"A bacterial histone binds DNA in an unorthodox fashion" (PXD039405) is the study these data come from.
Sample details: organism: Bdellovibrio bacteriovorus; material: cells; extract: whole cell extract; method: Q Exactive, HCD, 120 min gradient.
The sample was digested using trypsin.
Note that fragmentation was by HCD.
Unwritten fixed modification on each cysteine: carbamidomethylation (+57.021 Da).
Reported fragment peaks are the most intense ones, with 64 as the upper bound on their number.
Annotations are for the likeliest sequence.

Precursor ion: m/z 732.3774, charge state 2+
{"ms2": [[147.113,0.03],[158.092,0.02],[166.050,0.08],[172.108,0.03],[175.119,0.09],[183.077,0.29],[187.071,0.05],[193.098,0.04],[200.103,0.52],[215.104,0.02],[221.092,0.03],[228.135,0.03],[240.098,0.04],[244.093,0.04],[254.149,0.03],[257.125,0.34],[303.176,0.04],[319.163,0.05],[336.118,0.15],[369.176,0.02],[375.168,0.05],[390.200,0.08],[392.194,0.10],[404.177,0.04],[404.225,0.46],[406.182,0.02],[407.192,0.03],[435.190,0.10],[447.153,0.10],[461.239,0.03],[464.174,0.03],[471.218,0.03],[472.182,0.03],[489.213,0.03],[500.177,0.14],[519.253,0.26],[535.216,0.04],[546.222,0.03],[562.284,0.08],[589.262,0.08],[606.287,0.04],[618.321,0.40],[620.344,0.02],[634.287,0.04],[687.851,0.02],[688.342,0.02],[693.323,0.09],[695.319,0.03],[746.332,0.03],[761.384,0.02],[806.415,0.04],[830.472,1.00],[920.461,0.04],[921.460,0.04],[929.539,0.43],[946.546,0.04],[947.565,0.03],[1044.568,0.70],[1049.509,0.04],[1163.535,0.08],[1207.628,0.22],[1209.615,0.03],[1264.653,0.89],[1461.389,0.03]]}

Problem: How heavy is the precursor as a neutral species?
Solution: Neutral mass = 2 × (m/z − 1.00728) = 1462.740 Da.

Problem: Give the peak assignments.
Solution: 158.092: y(1)-NH3+; 172.108: a(2)+; 175.119: y(1)+; 183.077: b(2)-NH3+; 193.098: internal GY-CO; 200.103: b(2)+; 215.104: internal DV; 221.092: internal GY; 240.098: b(3)-NH3+; 257.125: b(3)+; 303.176: y(3)+; 336.118: internal GYD; 404.225: y(4)+; 435.190: internal GYDV; 464.174: internal QGYD; 519.253: y(5)+; 535.216: b(5)+; 606.287: a(6)+; 618.321: y(6)+; 634.287: b(6)+; 687.851: y(13)-H2O++; 688.342: y(13)-NH3++; 830.472: y(8)+; 929.539: y(9)+; 1044.568: y(10)+; 1207.628: y(11)+; 1264.653: y(12)+

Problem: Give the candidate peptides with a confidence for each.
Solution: AQGYDVVIVDTAGR
P(correct): 0.99